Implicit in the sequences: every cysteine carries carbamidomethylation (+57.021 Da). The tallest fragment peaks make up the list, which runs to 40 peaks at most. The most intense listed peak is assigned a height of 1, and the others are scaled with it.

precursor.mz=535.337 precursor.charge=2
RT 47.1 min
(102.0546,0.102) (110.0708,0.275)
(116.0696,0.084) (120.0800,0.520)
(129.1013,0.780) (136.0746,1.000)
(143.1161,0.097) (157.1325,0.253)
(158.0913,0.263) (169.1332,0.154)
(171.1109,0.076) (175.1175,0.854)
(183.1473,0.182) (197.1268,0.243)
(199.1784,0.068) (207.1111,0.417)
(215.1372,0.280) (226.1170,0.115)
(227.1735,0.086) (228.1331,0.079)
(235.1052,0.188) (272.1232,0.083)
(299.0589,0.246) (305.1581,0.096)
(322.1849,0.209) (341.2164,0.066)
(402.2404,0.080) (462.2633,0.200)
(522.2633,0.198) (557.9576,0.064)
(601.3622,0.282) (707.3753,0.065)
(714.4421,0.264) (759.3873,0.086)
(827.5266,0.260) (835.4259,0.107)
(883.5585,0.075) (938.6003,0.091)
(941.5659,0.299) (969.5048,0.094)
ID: KNLLLVVDR (99%)
Formula: C48H88N14O13; Theoretical neutral mass: 1068.6655 Da; Bonds covered: 5 of 8; Protein match: Large ribosomal subunit protein uL4 (rplD, Q9L0D9); Organism: Streptomyces coelicolor
Labelled peaks:
- 175.1175: y1
- 601.3622: y5
- 714.4421: y6
- 827.5266: y7
- 941.5659: y8
- 158.0913: y1-NH3
- 226.1170: b2-NH3
- 341.2164: internal NLL

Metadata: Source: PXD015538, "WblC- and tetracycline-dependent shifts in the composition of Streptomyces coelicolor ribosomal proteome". This one is from Streptomyces coelicolor A3(2). YEME cultures treated with 0.25 µg/ml tetracycline for 2 h; 70S ribosomes purified by sucrose gradient, urea denatured, reduced, alkylated, trypsin digested, C18 cleaned; nanoLC C18 100 min gradient, Q Exactive HCD, label-free quantification in MaxQuant. Sample details: strain: A3(2); material: 70S ribosome fraction; genotype: wild type; treatment: untreated. The enzyme used for digestion was trypsin. Recorded with HCD fragmentation (instrument: Q Exactive).